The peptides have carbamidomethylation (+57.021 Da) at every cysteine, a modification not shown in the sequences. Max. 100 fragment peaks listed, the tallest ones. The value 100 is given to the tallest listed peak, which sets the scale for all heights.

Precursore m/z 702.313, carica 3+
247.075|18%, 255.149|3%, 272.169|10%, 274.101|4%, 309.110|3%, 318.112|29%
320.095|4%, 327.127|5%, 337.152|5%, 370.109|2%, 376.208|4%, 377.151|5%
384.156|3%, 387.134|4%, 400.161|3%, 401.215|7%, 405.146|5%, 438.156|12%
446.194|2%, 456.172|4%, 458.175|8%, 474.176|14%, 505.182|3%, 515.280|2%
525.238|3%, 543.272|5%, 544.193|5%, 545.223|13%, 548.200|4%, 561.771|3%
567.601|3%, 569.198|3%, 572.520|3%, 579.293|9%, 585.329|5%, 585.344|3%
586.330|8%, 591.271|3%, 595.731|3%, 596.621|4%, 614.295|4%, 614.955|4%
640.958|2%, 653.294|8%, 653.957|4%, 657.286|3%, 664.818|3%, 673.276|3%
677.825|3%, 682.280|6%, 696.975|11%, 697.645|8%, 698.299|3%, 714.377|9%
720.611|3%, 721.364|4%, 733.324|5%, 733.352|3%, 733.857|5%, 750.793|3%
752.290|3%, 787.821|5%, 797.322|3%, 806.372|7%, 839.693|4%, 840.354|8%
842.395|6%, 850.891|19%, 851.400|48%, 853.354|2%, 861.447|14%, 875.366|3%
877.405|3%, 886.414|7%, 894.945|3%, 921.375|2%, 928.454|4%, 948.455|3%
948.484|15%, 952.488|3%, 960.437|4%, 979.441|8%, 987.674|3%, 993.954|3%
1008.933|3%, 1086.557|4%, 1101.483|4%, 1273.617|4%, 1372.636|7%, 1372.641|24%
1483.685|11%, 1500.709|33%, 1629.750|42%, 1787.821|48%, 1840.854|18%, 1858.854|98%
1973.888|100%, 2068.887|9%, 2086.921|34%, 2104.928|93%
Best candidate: MDASAEQTDAHSFEALEPR
Estimated probability: 99%
Next best: none found
Modified residues: none
Cleavages seen: 14 of 18
Protein: Catalase-peroxidase (katG, O31066)
Location: 558-576
Species: Caulobacter vibrioides
Measured neutral mass: 2103.917 Da
Order not fixed by the main ion series: T8-A10, A15-L16, P18-R19
Peak identities:
247.075 → b(2)
272.169 → y(2)
274.101 → int(DAS)
318.112 → b(3)
377.151 → a(4)
387.134 → b(4)-H2O
401.215 → y(3)
405.146 → b(4)
458.175 → b(5)-H2O
543.272 → y(9)²⁺
585.329 → y(5)
677.825 → y(12)-H2O²⁺
714.377 → y(6)
752.290 → b(14)-NH3²⁺
806.372 → y(14)-H2O²⁺
850.891 → y(15)²⁺
861.447 → y(7)
948.484 → y(8)
1372.641 → y(12)
1483.685 → y(13)-NH3
1500.709 → y(13)
1629.750 → y(14)
1787.821 → y(16)
1840.854 → y(17)-H2O
1858.854 → y(17)
1973.888 → y(18)
2104.928 → prec

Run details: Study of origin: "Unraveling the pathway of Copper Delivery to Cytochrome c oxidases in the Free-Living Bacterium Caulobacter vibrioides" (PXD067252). The sample was obtained from Caulobacter vibrioides NA1000. Proteins were cut into peptides with trypsin. The instrument used was timsTOF Pro.